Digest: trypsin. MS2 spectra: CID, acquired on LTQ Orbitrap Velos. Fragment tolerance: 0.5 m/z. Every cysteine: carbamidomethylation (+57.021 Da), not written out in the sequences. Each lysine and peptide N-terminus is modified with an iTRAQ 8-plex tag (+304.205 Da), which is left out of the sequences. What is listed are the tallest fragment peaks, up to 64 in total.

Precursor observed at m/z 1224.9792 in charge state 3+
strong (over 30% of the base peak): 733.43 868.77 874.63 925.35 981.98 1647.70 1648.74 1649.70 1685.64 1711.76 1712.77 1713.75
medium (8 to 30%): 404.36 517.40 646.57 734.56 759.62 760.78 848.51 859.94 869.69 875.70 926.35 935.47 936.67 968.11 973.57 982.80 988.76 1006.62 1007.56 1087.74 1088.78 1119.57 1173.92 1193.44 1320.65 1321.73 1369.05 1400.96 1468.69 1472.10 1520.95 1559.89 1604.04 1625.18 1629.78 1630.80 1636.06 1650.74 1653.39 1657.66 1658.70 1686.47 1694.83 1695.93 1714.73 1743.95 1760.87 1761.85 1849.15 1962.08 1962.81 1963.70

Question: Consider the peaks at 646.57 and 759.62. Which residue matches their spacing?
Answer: A gap of 113.05 fits leucine or isoleucine (L/I), residue mass 113.08.

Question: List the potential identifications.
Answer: VLELDNVKSEIIPM(+15.99)FSNLASDEQDSVR, confident

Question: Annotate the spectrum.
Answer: {"b1+": 404.36, "b2+": 517.40, "b3+": 646.57, "y6+": 733.43, "b4+": 759.62, "b8++": 760.78, "y7+": 848.51, "b10++": 868.77, "b5+": 874.63, "b5+ 13C": 875.70, "b11++": 925.35, "y8+": 935.47, "b12++": 981.98, "b6+": 988.76, "y9+": 1006.62, "y9+ 13C": 1007.56, "b7+": 1087.74, "y10+": 1119.57, "y12+": 1320.65, "y15-NH3+": 1694.83, "y15-NH3+ 13C": 1695.93, "y15+": 1711.76, "y15+ 13C": 1712.77, "b11+": 1849.15}

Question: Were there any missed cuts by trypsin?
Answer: Missed sites: 1, after K8.

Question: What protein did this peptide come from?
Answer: Protein phosphatase 2 scaffold subunit A alpha (Ppp2r1a, A0ABK0M661, Rattus norvegicus), residues 195 to 221.